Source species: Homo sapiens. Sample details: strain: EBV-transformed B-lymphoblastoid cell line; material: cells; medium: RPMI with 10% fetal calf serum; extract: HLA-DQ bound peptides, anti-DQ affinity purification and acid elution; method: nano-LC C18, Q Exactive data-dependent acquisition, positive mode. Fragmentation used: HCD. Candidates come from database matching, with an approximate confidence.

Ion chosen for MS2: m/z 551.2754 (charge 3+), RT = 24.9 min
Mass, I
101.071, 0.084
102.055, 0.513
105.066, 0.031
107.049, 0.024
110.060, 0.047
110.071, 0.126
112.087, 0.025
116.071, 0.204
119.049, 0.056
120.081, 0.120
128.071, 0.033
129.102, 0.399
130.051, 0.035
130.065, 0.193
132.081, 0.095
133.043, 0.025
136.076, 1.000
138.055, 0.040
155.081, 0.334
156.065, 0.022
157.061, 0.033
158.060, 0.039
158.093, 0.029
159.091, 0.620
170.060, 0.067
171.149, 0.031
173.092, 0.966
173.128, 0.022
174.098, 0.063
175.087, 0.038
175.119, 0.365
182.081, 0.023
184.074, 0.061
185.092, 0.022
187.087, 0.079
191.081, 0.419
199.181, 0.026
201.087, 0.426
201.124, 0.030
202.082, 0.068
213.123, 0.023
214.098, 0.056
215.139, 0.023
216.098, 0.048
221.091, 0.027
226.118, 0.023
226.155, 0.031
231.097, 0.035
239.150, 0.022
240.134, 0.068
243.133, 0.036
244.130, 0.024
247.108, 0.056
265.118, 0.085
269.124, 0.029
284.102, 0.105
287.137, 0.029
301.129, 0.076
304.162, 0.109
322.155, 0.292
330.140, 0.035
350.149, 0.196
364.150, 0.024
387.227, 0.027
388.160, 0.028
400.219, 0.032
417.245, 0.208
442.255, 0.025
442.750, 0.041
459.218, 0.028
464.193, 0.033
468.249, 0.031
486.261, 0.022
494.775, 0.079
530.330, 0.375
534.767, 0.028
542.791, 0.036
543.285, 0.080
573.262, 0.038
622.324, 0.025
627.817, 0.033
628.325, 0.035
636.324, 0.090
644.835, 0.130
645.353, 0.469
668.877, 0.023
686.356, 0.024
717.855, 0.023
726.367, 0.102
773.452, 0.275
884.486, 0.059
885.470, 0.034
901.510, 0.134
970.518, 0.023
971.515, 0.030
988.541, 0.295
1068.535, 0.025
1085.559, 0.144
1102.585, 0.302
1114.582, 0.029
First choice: AEYWNSQKDLLER
How sure: medium, 80%
Runners-up: AEYWNSQKDILER [very low, 20%]
Measured neutral mass: 1650.804 Da
Annotated peaks under the best match: 175.12 y1, 304.16 y2, 417.25 y3, 530.33 y4, 645.35 y5, 773.45 y6, 387.23 y6++, 901.51 y7, 988.54 y8, 494.78 y8++, 1102.59 y9, 644.84 y10++, 726.37 y11++, 201.09 b2, 364.15 b3, 158.09 y1-NH3, 287.14 y2-NH3, 400.22 y3-NH3, 628.33 y5-NH3, 884.49 y7-NH3, 442.26 y7-H2O++, 971.52 y8-NH3, 486.26 y8-NH3++, 1085.56 y9-NH3, 542.79 y9-H2O++, 543.29 y9-NH3++, 636.32 y10-NH3++, 717.86 y11-NH3++, 173.09 a2, 202.08 int(NS), 215.14 int(LE-CO), 216.10 int(SQ), 243.13 int(LE), 244.13 int(KD), 301.13 int(WN), 322.16 int(YW-CO), 330.14 int(NSQ), 350.15 int(YW), 388.16 int(WNS), 459.22 int(SQKD), 464.19 int(YWN), 101.07 imm(Q), 102.06 imm(E), 112.09 imm(R-NH3), 136.08 imm(Y), 159.09 imm(W), 174.10 a2 isotope